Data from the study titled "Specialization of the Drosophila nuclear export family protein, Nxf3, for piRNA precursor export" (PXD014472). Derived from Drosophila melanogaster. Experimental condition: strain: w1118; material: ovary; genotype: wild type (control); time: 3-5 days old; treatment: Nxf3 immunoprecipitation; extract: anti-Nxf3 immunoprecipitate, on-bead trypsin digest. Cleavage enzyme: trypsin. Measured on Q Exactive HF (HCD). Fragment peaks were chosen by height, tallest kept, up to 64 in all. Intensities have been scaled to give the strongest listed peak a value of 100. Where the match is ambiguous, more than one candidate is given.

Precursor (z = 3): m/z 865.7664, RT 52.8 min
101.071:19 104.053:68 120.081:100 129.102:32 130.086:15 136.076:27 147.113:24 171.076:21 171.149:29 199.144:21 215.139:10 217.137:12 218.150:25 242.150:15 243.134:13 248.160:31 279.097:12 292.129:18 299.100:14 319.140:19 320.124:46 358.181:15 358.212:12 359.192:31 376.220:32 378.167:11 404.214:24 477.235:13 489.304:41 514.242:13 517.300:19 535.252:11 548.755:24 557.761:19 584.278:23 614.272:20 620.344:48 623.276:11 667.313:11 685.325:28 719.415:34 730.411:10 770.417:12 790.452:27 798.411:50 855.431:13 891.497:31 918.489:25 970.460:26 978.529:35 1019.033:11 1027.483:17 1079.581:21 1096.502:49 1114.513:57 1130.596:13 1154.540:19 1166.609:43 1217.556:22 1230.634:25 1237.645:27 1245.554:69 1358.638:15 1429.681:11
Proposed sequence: RSNPETIGDGSMLASTSTAVMLQTK
ID confidence: firm
Chemical formula: C106H183N31O40S2 | Calculated monoisotopic mass: 2594.2680 Da | Precursor mass error: +3.6 ppm | Share of listed intensity explained: 67% | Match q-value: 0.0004 | Species: Drosophila melanogaster | Order taken from the database: R1-N3, P4-E5
What each peak is: 101.07 Q immonium | 104.05 M immonium | 129.10 y1-H2O | 130.09 y1-NH3 | 147.11 y1 | 215.14 internal TI | 242.15 internal LQ | 248.16 y2 | 358.18 b3 | 358.21 y3-H2O | 359.19 y3-NH3 | 376.22 y3 | 489.30 y4 | 514.24 b10++ | 548.76 b11-H2O++ | 557.76 b11++ | 584.28 b5 | 614.27 b12-H2O++ | 620.34 y5 | 623.28 b12++ | 667.31 b6-H2O | 685.33 b6 | 719.42 y6 | 770.42 a7 | 790.45 y7 | 798.41 b7 | 855.43 b8 | 891.50 y8 | 970.46 b9 | 978.53 y9 | 1027.48 b10 | 1079.58 y10 | 1096.50 b11-H2O | 1114.51 b11 | 1166.61 y11 | 1217.56 a12 | 1237.65 y12 | 1245.55 b12 | 1358.64 b13 | 1429.68 b14